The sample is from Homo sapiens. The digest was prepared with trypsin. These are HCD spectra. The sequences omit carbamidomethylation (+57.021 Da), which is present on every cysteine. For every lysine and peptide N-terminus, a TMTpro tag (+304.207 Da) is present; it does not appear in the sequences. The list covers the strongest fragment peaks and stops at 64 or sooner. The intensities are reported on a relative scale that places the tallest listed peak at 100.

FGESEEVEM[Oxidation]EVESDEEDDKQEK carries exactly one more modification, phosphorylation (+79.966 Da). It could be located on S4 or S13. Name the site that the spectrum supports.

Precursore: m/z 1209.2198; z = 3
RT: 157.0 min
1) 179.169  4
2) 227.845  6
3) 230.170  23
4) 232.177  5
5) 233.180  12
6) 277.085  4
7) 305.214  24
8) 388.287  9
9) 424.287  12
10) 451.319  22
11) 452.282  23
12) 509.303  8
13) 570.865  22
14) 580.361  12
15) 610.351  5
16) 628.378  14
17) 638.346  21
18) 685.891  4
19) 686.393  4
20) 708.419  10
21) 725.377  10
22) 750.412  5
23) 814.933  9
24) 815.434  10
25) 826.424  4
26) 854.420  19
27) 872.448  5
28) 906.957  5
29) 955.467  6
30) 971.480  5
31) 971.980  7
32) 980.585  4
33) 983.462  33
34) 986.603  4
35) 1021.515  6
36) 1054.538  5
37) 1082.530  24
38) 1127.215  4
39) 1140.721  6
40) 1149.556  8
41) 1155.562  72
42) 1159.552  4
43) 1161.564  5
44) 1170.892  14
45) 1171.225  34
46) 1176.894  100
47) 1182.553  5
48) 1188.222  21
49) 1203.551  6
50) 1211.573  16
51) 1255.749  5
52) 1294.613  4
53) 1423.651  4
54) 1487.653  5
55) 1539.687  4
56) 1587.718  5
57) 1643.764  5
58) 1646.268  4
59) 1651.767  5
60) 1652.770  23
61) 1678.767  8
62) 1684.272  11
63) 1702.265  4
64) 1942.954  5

The peptide is FGESEEVEM[Oxidation]EVES[Phospho]DEEDDKQEK; the site is S13. Evidence: b5 at 854.420, b6 at 983.462 and b7 at 1082.530. Fits S13. Does not fit S4.

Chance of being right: 99%
Labelled peaks:
intact tag: 305.21
a1: 424.29
y1: 451.32
b1: 452.28
b2: 509.30
y4++: 570.87
y2: 580.36
a3: 610.35
y5++: 628.38
b3: 638.35
y6++: 685.89
y6++ isotope: 686.39
y3: 708.42
b4: 725.38
y7++: 750.41
y8++: 814.93
y8++ isotope: 815.43
a5: 826.42
b5: 854.42
y9++: 872.45
y10-H3PO4++: 906.96
a6: 955.47
y11-H3PO4++: 971.48
y11-H3PO4++ isotope: 971.98
b6: 983.46
a7: 1054.54
b7: 1082.53
y4: 1140.72
precursor-NH3+++: 1203.55
b8: 1211.57
y5: 1255.75
b9-CH4SO: 1294.61
b10-CH4SO: 1423.65
b10: 1487.65
b12-CH4SO: 1651.77